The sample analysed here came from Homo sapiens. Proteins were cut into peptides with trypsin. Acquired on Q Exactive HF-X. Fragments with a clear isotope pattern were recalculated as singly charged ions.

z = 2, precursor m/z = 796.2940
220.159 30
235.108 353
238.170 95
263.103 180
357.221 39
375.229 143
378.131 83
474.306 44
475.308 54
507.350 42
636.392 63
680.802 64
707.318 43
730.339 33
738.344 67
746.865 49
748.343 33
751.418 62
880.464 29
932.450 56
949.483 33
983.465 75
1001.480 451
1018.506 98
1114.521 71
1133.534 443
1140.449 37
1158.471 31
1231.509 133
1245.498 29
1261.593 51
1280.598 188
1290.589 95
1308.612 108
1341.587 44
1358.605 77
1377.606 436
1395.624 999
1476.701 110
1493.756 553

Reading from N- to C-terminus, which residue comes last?
It is lysine (K).

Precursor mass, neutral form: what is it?
That works out to 1590.573 Da: (m/z − 1.00728) × 2.

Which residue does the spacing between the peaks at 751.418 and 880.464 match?
Gap 129.046: glutamate (E), residue mass 129.043.

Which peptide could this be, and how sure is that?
{"DFDS[+79.9663]S[+79.9663]EDEK[+4.0251]HSK[+4.0251]": 0.99}

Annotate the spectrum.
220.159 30 y2-H2O
235.108 353 a2
238.170 95 y2
263.103 180 b2
357.221 39 y3-H2O
375.229 143 y3
378.131 83 b3
474.306 44 n/a
475.308 54 n/a
507.350 42 y4
636.392 63 y5
680.802 64 n/a
707.318 43 n/a
730.339 33 n/a
738.344 67 n/a
746.865 49 n/a
748.343 33 n/a
751.418 62 y6
880.464 29 y7
932.450 56 n/a
949.483 33 y8-H3PO4
983.465 75 n/a
1001.480 451 n/a
1018.506 98 n/a
1114.521 71 n/a
1133.534 443 n/a
1140.449 37 n/a
1158.471 31 n/a
1231.509 133 y10-H3PO4
1245.498 29 n/a
1261.593 51 n/a
1280.598 188 n/a
1290.589 95 n/a
1308.612 108 n/a
1341.587 44 n/a
1358.605 77 n/a
1377.606 436 n/a
1395.624 999 n/a
1476.701 110 n/a
1493.756 553 n/a